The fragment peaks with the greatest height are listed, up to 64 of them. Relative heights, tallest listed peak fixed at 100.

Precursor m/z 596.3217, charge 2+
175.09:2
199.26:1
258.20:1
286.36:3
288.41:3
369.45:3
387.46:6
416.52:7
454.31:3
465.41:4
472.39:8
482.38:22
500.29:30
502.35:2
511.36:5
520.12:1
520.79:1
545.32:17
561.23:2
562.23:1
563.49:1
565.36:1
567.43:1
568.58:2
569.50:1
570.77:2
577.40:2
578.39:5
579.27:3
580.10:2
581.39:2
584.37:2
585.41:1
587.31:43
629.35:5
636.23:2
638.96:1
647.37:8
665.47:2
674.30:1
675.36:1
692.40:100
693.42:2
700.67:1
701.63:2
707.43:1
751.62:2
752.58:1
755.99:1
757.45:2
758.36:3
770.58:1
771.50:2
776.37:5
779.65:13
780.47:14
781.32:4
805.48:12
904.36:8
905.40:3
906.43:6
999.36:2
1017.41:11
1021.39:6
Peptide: GLDTIFEQIR, confident, 99%
Modified residues: none
Formula: C53H86N14O17
Monoisotopic mass: 1190.6295 Da
Mass error: -0.6 ppm
Backbone bonds with an ion: 8 of 9
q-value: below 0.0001
Observed mass: 1190.629 Da
Residues whose order the peaks leave open: G1-L2
Peaks accounted for: 286.36: b3, 288.41: y2, 416.52: y3, 472.39: a5, 482.38: b5-H2O, 500.29: b5, 511.36: y8^2, 545.32: y4, 587.31: precursor-H2O^2, 629.35: b6-H2O, 647.37: b6, 692.40: y5, 693.42: y5 isotope, 758.36: b7-H2O, 776.37: b7, 805.48: y6, 904.36: b8, 905.40: b8 isotope, 906.43: y7, 1017.41: b9, 1021.39: y8

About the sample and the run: In terms of species, the sample is from Bemisia tabaci. The digest was prepared with trypsin. The instrument used was LTQ Orbitrap Velos. MS2 resolution: low (0.5 m/z tolerance).